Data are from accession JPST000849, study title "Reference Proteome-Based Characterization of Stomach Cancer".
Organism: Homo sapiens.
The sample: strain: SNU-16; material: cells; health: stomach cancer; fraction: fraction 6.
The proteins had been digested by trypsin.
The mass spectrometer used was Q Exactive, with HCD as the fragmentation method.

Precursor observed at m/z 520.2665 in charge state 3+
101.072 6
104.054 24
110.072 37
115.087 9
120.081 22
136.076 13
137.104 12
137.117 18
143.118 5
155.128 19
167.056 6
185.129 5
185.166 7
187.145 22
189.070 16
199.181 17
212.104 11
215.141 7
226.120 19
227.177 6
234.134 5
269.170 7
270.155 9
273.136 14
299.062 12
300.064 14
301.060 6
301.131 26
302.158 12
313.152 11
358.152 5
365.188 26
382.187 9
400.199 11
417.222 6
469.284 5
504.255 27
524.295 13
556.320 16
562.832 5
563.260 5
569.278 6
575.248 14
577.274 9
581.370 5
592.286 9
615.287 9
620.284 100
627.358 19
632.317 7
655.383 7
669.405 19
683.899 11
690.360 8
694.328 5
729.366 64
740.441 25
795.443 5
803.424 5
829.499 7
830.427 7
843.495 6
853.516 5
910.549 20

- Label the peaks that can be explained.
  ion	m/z
y1	155.128
y2	270.155
y3	417.222
y4	504.255
y5	632.317
y6	729.366
y6++	365.188
b2	301.131
b3	400.199
b4	563.260
b5	620.284
b7	830.427
y1-H2O	137.117
y5-NH3	615.287
b3-H2O	382.187
b12-NH3++	694.328
a2	273.136
a5	592.286
int PQ	226.120
int PQS	313.152
int PQSFD	575.248
immonium Q	101.072
immonium H	110.072
immonium F	120.081
immonium Y	136.076

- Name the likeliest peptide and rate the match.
  HYVYGPLPQSFDK[Label:13C(6)15N(2)]
Reliability: 99%
Close rivals: -

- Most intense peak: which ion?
  m/z 620.284: b5, the first 5 residues (HYVYG), charge 1+.